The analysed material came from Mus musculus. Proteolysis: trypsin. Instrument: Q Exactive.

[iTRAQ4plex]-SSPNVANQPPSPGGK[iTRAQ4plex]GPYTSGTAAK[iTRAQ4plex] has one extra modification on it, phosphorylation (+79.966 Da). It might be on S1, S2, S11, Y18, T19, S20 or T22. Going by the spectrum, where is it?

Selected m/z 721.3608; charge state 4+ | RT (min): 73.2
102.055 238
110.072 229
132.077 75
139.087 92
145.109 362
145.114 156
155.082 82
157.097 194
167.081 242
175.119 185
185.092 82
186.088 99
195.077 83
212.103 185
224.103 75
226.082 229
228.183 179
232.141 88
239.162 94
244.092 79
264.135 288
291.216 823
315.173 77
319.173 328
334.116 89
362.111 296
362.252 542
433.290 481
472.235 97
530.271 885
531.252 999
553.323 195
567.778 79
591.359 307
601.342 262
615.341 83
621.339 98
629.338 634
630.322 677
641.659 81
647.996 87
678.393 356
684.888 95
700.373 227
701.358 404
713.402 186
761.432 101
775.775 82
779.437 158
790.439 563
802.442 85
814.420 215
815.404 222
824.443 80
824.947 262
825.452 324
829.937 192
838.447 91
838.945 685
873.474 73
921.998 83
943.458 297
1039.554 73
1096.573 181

With the modification on S11 there is a fit to y12²⁺ at 713.402, y14²⁺ at 790.439 and y10 at 1096.573; with it on Y18 there is not. Compatible with y12²⁺ at 713.402, y14²⁺ at 790.439 and y10 at 1096.573: S11. Not compatible: T19. The assignment to S11 agrees with b2 at 319.173, b4 at 530.271 and b5 at 629.338, while the assignment to S2 does not. Result: site S11, [iTRAQ4plex]-SSPNVANQPPS[Phospho]PGGK[iTRAQ4plex]GPYTSGTAAK[iTRAQ4plex].

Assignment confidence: 90%
Annotated peaks: b4 (530.271) | y1 (291.216) | b5 (629.338) | y14²⁺ (790.439) | y2 (362.252) | y3 (433.290) | tag ion (145.109) | y6 (678.393) | b2 (319.173) | y15-H3PO4²⁺ iso1 (825.452) | y5 (591.359) | int. PPS[Phospho] (362.111) | a5 (601.342) | y15-H3PO4²⁺ (824.947) | int. SP-H2O (167.081) | b6 (700.373) | b7 (814.420) | int. SP-CO (157.097) | y12²⁺ (713.402) | int. PN (212.103) | y10 (1096.573) | y7 (779.437) | y7-H2O (761.432) | int. AN (186.088) | y11²⁺ (684.888) | b1 (232.141) | b17-H3PO4²⁺ (921.998) | int. SP (185.092) | int. PG (155.082) | b16-H3PO4²⁺ (873.474) | y9 (1039.554)